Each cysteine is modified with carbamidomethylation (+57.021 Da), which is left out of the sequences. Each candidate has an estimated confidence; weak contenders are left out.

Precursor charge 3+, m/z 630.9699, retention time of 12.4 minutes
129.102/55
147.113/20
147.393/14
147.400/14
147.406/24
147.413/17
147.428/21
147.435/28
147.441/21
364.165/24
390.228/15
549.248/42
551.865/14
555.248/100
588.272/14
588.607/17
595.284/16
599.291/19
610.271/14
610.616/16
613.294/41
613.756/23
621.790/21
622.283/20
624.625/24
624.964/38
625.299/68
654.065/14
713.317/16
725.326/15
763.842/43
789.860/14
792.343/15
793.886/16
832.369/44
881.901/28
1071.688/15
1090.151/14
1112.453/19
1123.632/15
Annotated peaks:
  147.113 y1 +K
  364.165 y3 +CG
  1112.453 y9
  713.317 y12(2+) +GQK
  763.842 y13(2+) +T
  832.369 y14(2+) +H
  555.248 y14(3+)
  881.901 y15(2+) +V
  588.272 y15(3+)
  390.228 b7(2+)
  129.102 y1-H2O
  624.964 p-H2O(3+)
  625.299 p-NH3(3+)
  588.607 y15(3+) iso1
Proposed sequence: KVHTGQKPFQCTDCGK
Confidence: 90%
Not ruled out: nothing close
PTMs: only the fixed ones | Precursor mass error: +0.1 ppm | Explained intensity: 50% | Bonds covered: 7 of 15 | Stretches of unproven order: G5-K7, P8-D13, C14-G15

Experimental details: Sample details: run type: standard. The peptide ions were fragmented by HCD. Source: synthetic peptides.